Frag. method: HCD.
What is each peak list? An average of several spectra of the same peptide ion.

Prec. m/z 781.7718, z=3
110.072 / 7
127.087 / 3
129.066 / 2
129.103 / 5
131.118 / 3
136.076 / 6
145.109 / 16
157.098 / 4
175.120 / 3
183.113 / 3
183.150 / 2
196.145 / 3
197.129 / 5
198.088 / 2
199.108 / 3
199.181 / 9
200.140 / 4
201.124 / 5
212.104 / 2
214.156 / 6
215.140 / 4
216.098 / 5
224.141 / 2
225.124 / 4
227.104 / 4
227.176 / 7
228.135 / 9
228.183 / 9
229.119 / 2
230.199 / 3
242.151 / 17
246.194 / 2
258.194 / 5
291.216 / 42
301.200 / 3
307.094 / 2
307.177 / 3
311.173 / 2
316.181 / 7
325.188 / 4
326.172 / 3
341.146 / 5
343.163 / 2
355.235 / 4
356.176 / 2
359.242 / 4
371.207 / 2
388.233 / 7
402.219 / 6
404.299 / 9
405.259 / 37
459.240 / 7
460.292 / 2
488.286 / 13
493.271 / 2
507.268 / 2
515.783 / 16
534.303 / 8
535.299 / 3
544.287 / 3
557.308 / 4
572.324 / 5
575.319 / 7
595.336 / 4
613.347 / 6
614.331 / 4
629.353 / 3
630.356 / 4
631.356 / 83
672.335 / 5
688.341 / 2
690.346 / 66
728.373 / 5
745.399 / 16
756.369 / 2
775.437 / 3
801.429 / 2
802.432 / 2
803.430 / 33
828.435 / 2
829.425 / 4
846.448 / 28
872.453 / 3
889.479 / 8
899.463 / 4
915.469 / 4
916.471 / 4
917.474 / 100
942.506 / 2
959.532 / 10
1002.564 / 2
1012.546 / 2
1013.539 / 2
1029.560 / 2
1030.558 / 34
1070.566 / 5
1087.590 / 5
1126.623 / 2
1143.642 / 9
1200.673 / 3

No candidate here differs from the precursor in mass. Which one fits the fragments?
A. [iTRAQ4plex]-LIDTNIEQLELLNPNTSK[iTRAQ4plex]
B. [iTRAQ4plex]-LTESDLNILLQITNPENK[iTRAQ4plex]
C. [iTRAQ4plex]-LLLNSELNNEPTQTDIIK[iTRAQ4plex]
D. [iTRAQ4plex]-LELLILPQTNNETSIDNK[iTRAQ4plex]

B
Matches among the b and y ions: 2 for A, 19 for B, 3 for C and 3 for D.

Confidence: very strong
Fragment annotation: 291.22 y1, 405.26 y2, 534.30 y3, 631.36 y4, 316.18 y4^2, 745.40 y5, 846.45 y6, 959.53 y7, 1087.59 y8, 1200.67 y9, 258.19 b1, 359.24 b2, 488.29 b3, 575.32 b4, 690.35 b5, 803.43 b6, 917.47 b7, 1030.56 b8, 1143.64 b9, 388.23 y2-NH3, 613.35 y4-H2O, 614.33 y4-NH3, 307.18 y4-H2O^2, 728.37 y5-NH3, 828.44 y6-H2O, 829.43 y6-NH3, 942.51 y7-NH3, 1070.57 y8-NH3, 535.30 y8-H2O^2, 557.31 b4-H2O, 672.34 b5-H2O, 899.46 b7-H2O, 1012.55 b8-H2O, 1013.54 b8-NH3, 1126.62 b9-NH3, 230.20 a1, 460.29 a3, 775.44 a6, 889.48 a7, 1002.56 a8, 197.13 int(IT-H2O), 198.09 int(TN-H2O), 199.11 int(PE-CO), 199.18 int(IL-CO), 200.14 int(LN-CO), 201.12 int(DL-CO), 212.10 int(NP), 214.16 int(LQ-CO), 215.14 int(IT), 216.10 int(TN), 227.10 int(PE), 227.18 int(IL), 228.14 int(LN), 229.12 int(DL), 242.15 int(LQ), 341.15 int(NPE), 343.16 int(DLN), 355.24 int(LLQ), 145.11 tag ion